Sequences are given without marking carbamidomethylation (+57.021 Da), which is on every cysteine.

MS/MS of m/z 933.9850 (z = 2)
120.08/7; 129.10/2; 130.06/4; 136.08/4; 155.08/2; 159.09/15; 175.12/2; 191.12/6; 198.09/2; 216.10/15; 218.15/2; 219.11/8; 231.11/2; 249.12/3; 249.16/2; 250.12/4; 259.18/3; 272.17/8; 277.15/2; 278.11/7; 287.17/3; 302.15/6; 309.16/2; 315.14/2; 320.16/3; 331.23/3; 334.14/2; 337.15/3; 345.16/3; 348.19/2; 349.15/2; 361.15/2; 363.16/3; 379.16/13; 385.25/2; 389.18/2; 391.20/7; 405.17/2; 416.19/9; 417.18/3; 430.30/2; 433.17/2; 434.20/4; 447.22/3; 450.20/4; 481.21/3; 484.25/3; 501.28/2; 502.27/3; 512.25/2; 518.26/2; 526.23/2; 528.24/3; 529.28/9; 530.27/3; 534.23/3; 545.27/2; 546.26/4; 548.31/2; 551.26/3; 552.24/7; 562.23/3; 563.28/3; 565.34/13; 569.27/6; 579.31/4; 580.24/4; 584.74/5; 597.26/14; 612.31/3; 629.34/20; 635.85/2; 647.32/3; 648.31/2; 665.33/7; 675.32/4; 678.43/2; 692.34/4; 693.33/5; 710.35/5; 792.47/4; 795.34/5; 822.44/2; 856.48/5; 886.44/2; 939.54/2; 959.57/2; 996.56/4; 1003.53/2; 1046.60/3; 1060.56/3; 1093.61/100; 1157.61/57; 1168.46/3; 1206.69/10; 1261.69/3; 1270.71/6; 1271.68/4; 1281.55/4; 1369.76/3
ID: AFTNYLPGFNIPM(+15.99)LPR
Est. probability: 99%
Lower-ranked matches: -
Molecular formula: C88H131N21O22S
Precursor mass error: +3.0 ppm
Matched intensity: 66%
Cleavages seen: 12 of 15
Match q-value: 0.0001
Measured neutral mass: 1865.955 Da
Assigned peaks:
| m/z | ion |
|---|---|
| 175.12 | y1 |
| 272.17 | y2 |
| 385.25 | y3 |
| 629.34 | y5 |
| 856.48 | y7 |
| 1003.53 | y8 |
| 502.27 | y8^2+ |
| 1060.56 | y9 |
| 1157.61 | y10 |
| 579.31 | y10^2+ |
| 1270.71 | y11 |
| 635.85 | y11^2+ |
| 219.11 | b2 |
| 320.16 | b3 |
| 434.20 | b4 |
| 597.26 | b5 |
| 710.35 | b6 |
| 565.34 | y5-CH4SO |
| 612.31 | y5-NH3 |
| 678.43 | y6-CH4SO |
| 792.47 | y7-CH4SO |
| 939.54 | y8-CH4SO |
| 996.56 | y9-CH4SO |
| 1093.61 | y10-CH4SO |
| 1206.69 | y11-CH4SO |
| 1369.76 | y12-CH4SO |
| 302.15 | b3-H2O |
| 416.19 | b4-H2O |
| 417.18 | b4-NH3 |
| 580.24 | b5-NH3 |
| 692.34 | b6-H2O |
| 693.33 | b6-NH3 |
| 191.12 | a2 |
| 569.27 | a5 |
| 345.16 | int(FTN-H2O) |
| 361.15 | int(TNY-H2O) |
| 363.16 | int(FTN) |
| 379.16 | int(TNY) |
| 391.20 | int(NYL) |
| 526.23 | int(FTNY) |
| 529.28 | int(PGFNI) |
| 120.08 | Imm-F |
| 136.08 | Imm-Y |

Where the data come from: Peptides were produced with trypsin as the protease. Fragmentation by HCD; spectra measured on Q Exactive.